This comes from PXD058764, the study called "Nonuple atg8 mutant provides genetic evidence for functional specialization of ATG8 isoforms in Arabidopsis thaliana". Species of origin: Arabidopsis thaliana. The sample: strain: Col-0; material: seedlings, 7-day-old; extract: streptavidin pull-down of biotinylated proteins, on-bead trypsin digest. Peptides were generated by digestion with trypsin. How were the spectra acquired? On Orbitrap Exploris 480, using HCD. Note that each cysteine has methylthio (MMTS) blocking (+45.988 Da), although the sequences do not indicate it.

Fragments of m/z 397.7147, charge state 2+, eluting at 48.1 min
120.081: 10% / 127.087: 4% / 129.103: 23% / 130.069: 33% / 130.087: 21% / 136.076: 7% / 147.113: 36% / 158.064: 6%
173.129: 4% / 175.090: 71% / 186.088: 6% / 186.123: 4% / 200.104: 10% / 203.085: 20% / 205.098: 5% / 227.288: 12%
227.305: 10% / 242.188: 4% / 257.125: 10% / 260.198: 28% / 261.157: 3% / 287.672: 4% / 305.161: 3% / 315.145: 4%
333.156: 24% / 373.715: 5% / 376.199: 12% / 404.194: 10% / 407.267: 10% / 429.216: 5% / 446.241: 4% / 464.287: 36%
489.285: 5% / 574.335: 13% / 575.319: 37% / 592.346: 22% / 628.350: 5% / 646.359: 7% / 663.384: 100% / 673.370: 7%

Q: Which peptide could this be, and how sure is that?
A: MAQGFLK
Confidence: 99%

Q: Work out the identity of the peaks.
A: 120.081 = imm. F | 129.103 = y1-H2O | 130.087 = y1-NH3 | 147.113 = y1 | 175.090 = a2 | 186.088 = internal QG | 200.104 = internal AQ | 203.085 = b2 | 205.098 = internal GF | 242.188 = y2-H2O | 257.125 = internal AQG | 260.198 = y2 | 333.156 = internal QGF | 404.194 = internal AQGF | 407.267 = y3 | 446.241 = internal QGFL | 464.287 = y4 | 575.319 = y5-NH3 | 592.346 = y5 | 646.359 = y6-NH3 | 663.384 = y6